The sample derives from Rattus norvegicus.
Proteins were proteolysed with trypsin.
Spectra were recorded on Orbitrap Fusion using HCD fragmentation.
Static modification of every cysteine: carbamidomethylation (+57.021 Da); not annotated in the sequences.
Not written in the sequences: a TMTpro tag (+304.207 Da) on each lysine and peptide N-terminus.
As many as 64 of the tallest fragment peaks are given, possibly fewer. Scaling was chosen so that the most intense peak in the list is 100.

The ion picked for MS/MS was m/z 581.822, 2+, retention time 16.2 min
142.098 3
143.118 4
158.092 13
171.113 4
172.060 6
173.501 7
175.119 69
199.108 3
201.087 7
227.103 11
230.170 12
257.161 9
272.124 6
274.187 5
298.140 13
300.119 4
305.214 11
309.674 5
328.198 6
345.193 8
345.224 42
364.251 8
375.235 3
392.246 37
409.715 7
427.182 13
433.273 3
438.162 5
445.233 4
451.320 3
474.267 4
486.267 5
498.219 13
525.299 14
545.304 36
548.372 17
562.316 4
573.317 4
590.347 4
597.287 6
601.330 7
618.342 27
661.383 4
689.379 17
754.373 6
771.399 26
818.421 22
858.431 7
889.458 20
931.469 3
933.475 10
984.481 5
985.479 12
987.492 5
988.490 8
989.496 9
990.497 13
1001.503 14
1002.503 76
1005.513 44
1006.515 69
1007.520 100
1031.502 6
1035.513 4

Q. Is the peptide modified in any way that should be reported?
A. Nope.

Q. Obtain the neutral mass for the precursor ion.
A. 1161.629 Da [(m/z − 1.00728) × 2].

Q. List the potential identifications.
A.
* SPEAEAVR: secure

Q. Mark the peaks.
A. y1 175.12 | y2 274.19 | y3 345.22 | y4 474.27 | y5 545.30 | y7 771.40 | b1 392.25 | b3 618.34 | b4 689.38 | b5 818.42 | b6 889.46 | y1-NH3 158.09 | y2-NH3 257.16 | y3-NH3 328.20 | y7-NH3 754.37 | a1 364.25 | a3 590.35 | a4 661.38 | int(AEA) 272.12 | int(PEA) 298.14 | int(PEAE) 427.18 | int(PEAEA) 498.22 | int(PEAEAV) 597.29 | cleaved tag 305.21

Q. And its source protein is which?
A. Spectrin, beta, non-erythrocytic 4 (Sptbn4, A0A0G2K677), residues 1630 to 1637 (other genes whose proteins hold it: 1).